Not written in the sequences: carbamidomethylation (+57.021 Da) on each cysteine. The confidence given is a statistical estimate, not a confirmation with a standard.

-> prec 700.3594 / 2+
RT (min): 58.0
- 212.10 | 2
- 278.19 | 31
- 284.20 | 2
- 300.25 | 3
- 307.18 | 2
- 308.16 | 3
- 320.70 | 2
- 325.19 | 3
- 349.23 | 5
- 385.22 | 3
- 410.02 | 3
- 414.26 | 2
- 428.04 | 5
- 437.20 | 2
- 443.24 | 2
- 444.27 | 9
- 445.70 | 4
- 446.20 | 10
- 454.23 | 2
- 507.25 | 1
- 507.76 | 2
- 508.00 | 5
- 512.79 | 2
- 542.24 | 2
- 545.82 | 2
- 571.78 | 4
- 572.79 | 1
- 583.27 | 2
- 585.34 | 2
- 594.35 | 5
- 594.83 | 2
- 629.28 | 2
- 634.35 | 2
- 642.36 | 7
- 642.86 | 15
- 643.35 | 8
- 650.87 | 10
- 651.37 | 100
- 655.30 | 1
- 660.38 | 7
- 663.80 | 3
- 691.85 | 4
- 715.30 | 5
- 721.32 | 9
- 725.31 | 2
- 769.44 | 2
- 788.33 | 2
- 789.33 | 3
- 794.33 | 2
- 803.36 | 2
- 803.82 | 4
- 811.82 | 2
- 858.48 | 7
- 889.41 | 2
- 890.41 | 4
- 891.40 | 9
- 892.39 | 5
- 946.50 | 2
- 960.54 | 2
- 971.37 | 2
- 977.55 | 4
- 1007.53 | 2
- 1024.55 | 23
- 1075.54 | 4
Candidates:
  NPLEELR(+6.02)PS(+79.97)PR(+6.02) | firm, 99%
Modifications: a heavy SILAC label on R7, phosphorylation on S9 and a heavy SILAC label on R11; Molecular formula: C44[13C]12H95N18O21P; Error: -1.2 ppm; Backbone bonds with an ion: 7 of 10; Protein match: Tastin (TROAP, Q12815); Precursor neutral mass: 1398.704 Da
Fragment ions: {"278.19": "y2", "542.24": "y4", "946.50": "y7", "1075.54": "y8", "643.35": "y10^2", "212.10": "b2", "325.19": "b3", "454.23": "b4", "583.27": "b5", "858.48": "b7", "444.27": "y4-H3PO4", "977.55": "y8-H3PO4", "545.82": "y9-H3PO4^2", "594.35": "y10-H3PO4^2", "307.18": "b3-H2O", "308.16": "b3-NH3", "437.20": "b4-NH3", "1024.55": "b9-H3PO4", "512.79": "b9-H3PO4^2", "651.37": "p-H3PO4^2", "691.85": "p-NH3^2"}

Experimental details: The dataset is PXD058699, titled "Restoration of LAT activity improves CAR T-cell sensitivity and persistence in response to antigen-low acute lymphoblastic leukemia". The biological source of the sample is Homo sapiens. The sample: strain: Jurkat (CD22BBz CAR clone) co-incubated with NALM6; material: cells; time: 15 min co-incubation; extract: phosphopeptides (TiO2 and Fe-NTA enrichment); fraction: high pH fraction 5. The sample was digested using trypsin. Fragmentation was carried out by HCD, with Q Exactive HF-X as the instrument.